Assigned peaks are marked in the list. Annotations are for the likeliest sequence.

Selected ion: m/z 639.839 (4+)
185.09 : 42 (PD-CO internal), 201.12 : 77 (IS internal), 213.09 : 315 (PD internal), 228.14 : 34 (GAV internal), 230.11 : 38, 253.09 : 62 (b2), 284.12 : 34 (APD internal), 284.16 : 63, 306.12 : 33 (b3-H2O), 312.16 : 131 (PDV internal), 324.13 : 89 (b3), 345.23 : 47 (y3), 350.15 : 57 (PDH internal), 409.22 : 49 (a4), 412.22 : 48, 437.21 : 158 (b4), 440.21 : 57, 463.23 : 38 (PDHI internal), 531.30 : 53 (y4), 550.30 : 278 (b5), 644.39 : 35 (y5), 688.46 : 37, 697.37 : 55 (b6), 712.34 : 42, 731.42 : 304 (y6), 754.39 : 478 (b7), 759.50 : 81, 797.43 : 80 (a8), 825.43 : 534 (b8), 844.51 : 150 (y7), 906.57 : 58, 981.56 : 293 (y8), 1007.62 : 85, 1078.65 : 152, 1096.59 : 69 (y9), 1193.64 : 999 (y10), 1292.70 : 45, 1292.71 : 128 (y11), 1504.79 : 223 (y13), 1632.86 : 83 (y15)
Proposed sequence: HDAILFGAVGAPDVPDHISLWGLR (confidence 99%)
Formula: C118H178N32O32
Theoretical neutral mass: 2555.3285 Da
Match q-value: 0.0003
From protein: D-malate dehydrogenase (decarboxylating) (BJF96_g6587, A0A2J8BZI8)
Taxon: Verticillium dahliae
Precursor neutral mass: 2555.327 Da
Stretches of unproven order: H1-D2, G10-A11, P12-D13, G22-R24

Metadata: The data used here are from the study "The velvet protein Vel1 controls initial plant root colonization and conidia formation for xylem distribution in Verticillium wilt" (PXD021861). The origin of the sample is Verticillium dahliae JR2. The study characterises the four velvet proteins of the plant-pathogenic fungus Verticillium dahliae (Vel1, Vel2, Vel3, Vos1) in development, secondary metabolism and tomato infection. For the proteomics part, GFP-tagged velvet proteins were affinity-purified from vegetative mycelium with GFP-Trap beads and compared with free GFP and wild-type controls to find interaction partners. Sample details: strain: JR2; material: mycelium; medium: potato dextrose medium; time: 72 h growth; extract: GFP-Trap affinity pull-down. Proteins were cut into peptides with trypsin. Acquired on Q Exactive HF. These are deconvoluted peaks, so an ion of higher charge, the precursor included, can appear at its 1+ m/z.